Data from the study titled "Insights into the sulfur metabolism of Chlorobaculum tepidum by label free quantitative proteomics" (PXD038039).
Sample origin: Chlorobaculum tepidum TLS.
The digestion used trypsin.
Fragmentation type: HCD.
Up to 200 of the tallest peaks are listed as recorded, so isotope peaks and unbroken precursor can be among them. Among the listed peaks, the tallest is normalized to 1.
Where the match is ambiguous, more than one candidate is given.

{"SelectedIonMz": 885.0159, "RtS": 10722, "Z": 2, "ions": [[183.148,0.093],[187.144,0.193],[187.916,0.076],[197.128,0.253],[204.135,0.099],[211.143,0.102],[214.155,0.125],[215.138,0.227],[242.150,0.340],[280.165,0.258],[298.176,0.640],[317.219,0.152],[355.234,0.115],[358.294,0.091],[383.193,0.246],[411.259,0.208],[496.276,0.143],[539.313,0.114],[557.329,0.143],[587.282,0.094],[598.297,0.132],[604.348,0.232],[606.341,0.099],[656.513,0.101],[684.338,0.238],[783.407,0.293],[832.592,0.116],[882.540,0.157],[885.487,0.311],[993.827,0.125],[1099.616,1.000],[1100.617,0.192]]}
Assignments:
ion	m/z
internal IP-CO	183.15
a2	187.14
b2-H2O	197.13
y2	204.14
internal IP	211.14
internal IQ-CO	214.16
b2	215.14
internal IQ	242.15
b3-H2O	298.18
y3	317.22
internal IQI	355.23
internal PVDA	383.19
b4-H2O	411.26
internal PVDAI	496.28
b5-H2O	539.31
b5	557.33
y6	604.35
y11	1099.62
y11 isotope	1100.62
Match: LTTIQIPVDAIGMVIGK (prob. 90%)
Modifications: none
Theoretical neutral mass: 1768.0168 Da
Error: +0.2 ppm
Matched intensity: 69%
Bond coverage: 6 of 16
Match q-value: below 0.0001
From protein: Polyribonucleotide nucleotidyltransferase (pnp, Q8KBY3)
Position in protein: 572-588
Species: Chlorobaculum tepidum
Measured neutral mass: 1768.017 Da
Residues whose order the peaks leave open: L1-T2, T3-Q5, P7-I11, G12-V14, G16-K17